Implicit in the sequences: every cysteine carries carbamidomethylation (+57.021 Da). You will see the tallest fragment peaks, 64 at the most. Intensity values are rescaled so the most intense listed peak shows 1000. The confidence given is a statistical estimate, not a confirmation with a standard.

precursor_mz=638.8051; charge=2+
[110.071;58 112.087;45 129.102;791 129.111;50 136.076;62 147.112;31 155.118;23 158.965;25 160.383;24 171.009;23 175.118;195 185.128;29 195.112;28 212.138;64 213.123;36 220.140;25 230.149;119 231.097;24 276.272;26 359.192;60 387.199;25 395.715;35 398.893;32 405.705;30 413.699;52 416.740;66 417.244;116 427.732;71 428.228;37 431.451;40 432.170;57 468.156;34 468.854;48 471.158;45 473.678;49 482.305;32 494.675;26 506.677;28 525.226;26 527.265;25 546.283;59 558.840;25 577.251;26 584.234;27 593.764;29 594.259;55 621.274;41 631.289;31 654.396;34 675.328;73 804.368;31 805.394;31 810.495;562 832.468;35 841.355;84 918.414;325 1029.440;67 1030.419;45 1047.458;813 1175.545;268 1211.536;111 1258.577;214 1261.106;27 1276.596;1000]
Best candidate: TKENEEELER (almost certain)
Error: +1.1 ppm | Bond coverage: 8 of 9 | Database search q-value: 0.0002 | Protein match: Phosphatidylinositol 4-kinase alpha (PI4KA, P42356) | Residues: 957-966 | Neutral mass: 1275.596 Da | Residues whose order the peaks leave open: L8-E9
Fragment annotation:
[110.071;58 [?] 112.087;45 [R-NH3 immonium] 129.102;791 [?] 129.111;50 [R immonium] 136.076;62 [?] 147.112;31 [?] 155.118;23 [?] 158.965;25 [?] 160.383;24 [?] 171.009;23 [?] 175.118;195 [y1] 185.128;29 [?] 195.112;28 [?] 212.138;64 [b2-H2O] 213.123;36 [b2-NH3] 220.140;25 [?] 230.149;119 [b2] 231.097;24 [?] 276.272;26 [?] 359.192;60 [b3] 387.199;25 [?] 395.715;35 [?] 398.893;32 [?] 405.705;30 [?] 413.699;52 [?] 416.740;66 [?] 417.244;116 [y3] 427.732;71 [?] 428.228;37 [?] 431.451;40 [?] 432.170;57 [?] 468.156;34 [?] 468.854;48 [?] 471.158;45 [?] 473.678;49 [?] 482.305;32 [?] 494.675;26 [?] 506.677;28 [?] 525.226;26 [?] 527.265;25 [?] 546.283;59 [y4] 558.840;25 [?] 577.251;26 [?] 584.234;27 [?] 593.764;29 [?] 594.259;55 [?] 621.274;41 [?] 631.289;31 [?] 654.396;34 [?] 675.328;73 [y5] 804.368;31 [y6] 805.394;31 [?] 810.495;562 [?] 832.468;35 [?] 841.355;84 [?] 918.414;325 [y7] 1029.440;67 [y8-H2O] 1030.419;45 [y8-NH3] 1047.458;813 [y8] 1175.545;268 [y9] 1211.536;111 [?] 1258.577;214 [?] 1261.106;27 [?] 1276.596;1000 [precursor]]

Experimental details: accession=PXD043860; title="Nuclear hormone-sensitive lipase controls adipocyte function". Derived from Homo sapiens. Cleavage enzyme: trypsin. Instrument for these spectra: Q Exactive. Multiply charged fragments may be listed at their singly charged m/z, since the data were charge-deconvoluted.